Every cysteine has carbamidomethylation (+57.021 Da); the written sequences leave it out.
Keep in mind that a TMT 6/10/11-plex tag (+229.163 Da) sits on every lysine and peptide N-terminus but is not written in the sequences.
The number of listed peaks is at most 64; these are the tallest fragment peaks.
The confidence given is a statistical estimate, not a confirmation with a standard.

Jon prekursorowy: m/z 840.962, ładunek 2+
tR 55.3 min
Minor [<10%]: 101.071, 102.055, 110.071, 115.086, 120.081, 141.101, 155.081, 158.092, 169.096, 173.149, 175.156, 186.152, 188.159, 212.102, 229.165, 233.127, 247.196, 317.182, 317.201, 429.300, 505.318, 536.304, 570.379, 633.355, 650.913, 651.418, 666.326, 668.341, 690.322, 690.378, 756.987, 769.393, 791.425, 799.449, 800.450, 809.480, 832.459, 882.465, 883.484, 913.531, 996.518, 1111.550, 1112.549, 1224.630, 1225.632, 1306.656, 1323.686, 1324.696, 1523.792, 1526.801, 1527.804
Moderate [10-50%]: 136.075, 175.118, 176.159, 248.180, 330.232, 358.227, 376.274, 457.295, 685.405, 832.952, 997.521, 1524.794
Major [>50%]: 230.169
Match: QVLDNLTM[+31.9898]EK 0.90
Modified residues: dioxidation on M8; Chemical formula: C66[13C]8H127N15[15N]2O24S; Calculated monoisotopic mass: 1679.9170 Da; Share of listed intensity explained: 52%; Bonds covered: 9 of 9; From protein: Keratin, type I cytoskeletal 9 (KRT9, P35527); Protein positions: 262-271; Species: Homo sapiens; Neutral mass: 1679.909 Da
Matched peaks:
immonium Q 101.071
immonium E 102.055
tag ion 230.169
a1 330.232
b1 358.227
y1 376.274
a2 429.300
b2 457.295
y2 505.318
b3 570.379
y3 668.341
b4 685.405
y4 769.393
b5 799.449
y6 996.518
y7 1111.550
y8 1224.630
y9 1323.686

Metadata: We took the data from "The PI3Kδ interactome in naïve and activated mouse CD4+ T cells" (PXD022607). organism=Mus musculus. Recorded for this sample: material: CD4+ T cell blasts; extract: streptavidin affinity purification; mixed: p110δ-AviTag vs control pull-down, unstimulated vs TCR-stimulated. Digest: trypsin. Instrument = Q Exactive Plus; fragmentation = HCD.